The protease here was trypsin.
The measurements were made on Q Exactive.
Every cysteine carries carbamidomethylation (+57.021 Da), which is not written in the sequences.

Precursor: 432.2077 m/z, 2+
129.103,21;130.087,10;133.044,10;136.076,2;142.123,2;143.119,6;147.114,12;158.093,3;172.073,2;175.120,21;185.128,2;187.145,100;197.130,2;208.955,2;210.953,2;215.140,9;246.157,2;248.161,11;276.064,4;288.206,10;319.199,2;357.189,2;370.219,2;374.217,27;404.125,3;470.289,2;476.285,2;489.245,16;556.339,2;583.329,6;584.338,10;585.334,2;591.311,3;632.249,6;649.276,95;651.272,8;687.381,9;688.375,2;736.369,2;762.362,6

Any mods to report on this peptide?
No modification to report.

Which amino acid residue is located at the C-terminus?
It is arginine (R).

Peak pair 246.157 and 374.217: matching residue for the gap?
The two peaks differ by 128.060; this matches glutamine (Q), residue mass 128.059.

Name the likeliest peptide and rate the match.
TLCDQAR
Estimated confidence: 99%

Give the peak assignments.
a2	187.145
y5	649.276
y3	374.217
y1	175.120
y4	489.245
imm(C(cam))	133.044
b2	215.140
y5-NH3	632.249
y6	762.362
internal CD	276.064
internal CDQ	404.125
y1-NH3	158.093
y2	246.157
y3-NH3	357.189
b2-H2O	197.130